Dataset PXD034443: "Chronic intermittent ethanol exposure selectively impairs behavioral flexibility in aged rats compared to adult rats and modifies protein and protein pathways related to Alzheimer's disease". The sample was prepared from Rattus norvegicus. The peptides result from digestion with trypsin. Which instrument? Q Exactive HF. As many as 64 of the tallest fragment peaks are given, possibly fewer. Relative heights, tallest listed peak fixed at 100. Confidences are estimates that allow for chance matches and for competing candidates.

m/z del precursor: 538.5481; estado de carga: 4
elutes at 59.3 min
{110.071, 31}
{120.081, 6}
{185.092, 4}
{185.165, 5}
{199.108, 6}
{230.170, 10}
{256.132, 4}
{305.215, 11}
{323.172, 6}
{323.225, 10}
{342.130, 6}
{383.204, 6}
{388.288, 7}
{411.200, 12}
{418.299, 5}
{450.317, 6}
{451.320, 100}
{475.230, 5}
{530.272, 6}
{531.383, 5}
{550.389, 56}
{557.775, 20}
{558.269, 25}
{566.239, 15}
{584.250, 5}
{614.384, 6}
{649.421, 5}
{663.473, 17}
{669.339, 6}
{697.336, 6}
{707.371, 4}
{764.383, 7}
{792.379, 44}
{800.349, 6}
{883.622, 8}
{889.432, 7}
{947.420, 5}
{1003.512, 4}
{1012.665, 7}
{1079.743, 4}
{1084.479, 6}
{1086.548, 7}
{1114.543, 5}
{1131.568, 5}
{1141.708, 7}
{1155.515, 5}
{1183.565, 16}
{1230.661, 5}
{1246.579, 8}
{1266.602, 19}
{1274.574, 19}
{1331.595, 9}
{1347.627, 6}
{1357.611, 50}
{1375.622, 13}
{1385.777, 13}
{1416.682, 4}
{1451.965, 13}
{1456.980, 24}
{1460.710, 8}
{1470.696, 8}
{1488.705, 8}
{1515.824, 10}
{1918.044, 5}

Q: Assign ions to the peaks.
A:
451.320 → y1 +K[+304.2071]
550.389 → y2 +V
663.473 → y3 +L
411.200 → b4
558.269 → b5 +F
792.379 → b7 +PH
889.432 → b8 +P
1114.543 → b10 +PQ
557.775 → b10^2
1274.574 → b11 +C[+57.0215]
1375.622 → b12 +T
1488.705 → b13 +L
185.092 → b2-H2O
256.132 → b3-H2O
1357.611 → b12-H2O
1470.696 → b13-H2O
383.204 → a4
530.272 → a5
764.383 → a7
1086.548 → a10
1246.579 → a11
1347.627 → a12
1460.710 → a13
323.172 → int. PPQ
584.250 → int. PPQC[+57.0215]T
697.336 → int. PPQC[+57.0215]TL
110.071 → Imm-H
120.081 → Imm-F
305.215 → intact tag

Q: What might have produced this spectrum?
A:
- TTAHFPHPPQC[+57.0215]TLLVK[+304.2071] | 0.99

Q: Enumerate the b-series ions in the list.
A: b4, b5, b7, b8, b10, b11, b12 and b13.

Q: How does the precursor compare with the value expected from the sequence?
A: The theoretical m/z is 538.5481, which gives an error of +0.1 ppm.

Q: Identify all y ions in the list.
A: y1, y2 and y3.